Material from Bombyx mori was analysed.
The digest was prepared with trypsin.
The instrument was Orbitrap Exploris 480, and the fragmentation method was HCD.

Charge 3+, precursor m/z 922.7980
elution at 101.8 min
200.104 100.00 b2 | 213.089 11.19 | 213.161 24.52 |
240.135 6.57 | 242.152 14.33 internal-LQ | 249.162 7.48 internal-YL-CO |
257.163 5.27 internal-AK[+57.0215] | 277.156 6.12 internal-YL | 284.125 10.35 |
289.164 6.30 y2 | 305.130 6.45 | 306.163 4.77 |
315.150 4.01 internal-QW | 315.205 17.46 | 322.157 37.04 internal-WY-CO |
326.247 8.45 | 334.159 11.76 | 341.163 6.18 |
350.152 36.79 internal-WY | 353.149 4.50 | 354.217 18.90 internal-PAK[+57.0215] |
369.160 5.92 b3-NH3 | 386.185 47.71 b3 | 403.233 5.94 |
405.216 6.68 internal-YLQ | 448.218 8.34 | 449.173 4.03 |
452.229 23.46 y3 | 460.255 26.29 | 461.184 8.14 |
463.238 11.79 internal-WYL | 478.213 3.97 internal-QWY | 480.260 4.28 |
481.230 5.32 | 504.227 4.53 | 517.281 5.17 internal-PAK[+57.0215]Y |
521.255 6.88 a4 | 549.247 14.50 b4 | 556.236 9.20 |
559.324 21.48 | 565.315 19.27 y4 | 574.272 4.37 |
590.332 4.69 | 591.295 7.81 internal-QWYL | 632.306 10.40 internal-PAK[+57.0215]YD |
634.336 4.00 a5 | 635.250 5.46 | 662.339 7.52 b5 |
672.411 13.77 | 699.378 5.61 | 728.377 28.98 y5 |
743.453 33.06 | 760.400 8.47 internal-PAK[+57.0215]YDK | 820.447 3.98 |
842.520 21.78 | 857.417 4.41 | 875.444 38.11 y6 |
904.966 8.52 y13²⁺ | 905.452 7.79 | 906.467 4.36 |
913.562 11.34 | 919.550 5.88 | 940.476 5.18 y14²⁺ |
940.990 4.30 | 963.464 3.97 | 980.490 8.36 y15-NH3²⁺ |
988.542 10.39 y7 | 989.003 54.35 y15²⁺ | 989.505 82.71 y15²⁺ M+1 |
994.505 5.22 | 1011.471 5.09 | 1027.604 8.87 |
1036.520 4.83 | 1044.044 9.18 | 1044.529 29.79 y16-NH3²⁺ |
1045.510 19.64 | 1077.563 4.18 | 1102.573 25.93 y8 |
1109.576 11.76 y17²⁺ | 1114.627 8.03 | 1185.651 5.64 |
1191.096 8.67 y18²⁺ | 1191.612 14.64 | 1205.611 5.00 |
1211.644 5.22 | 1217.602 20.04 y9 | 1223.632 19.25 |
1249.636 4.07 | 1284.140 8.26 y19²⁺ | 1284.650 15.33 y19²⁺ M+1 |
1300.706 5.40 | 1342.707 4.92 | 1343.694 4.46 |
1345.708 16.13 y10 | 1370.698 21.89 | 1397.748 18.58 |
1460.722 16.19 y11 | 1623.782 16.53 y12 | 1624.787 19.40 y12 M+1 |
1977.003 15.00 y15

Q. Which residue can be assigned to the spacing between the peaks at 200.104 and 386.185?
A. They sit 186.081 apart, and that matches tryptophan (W) (residue mass 186.079).

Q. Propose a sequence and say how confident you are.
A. AQWYLQPAK[+57.0215]YDKDNLFYIYNR [fairly confident]

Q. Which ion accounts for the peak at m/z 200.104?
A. For m/z 200.104, the assignment is b2: the first 2 residues (AQ), charge 1+.

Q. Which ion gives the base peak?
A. The annotation at m/z 200.104 is b2, which stands for the first 2 residues (AQ), charge 1+.

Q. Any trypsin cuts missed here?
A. 1, on the C-terminal side of K12.

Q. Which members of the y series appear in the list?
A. y2, y3, y4, y5, y6, y7, y8, y9, y10, y11, y12, y13, y14, y15, y17, y18 and y19.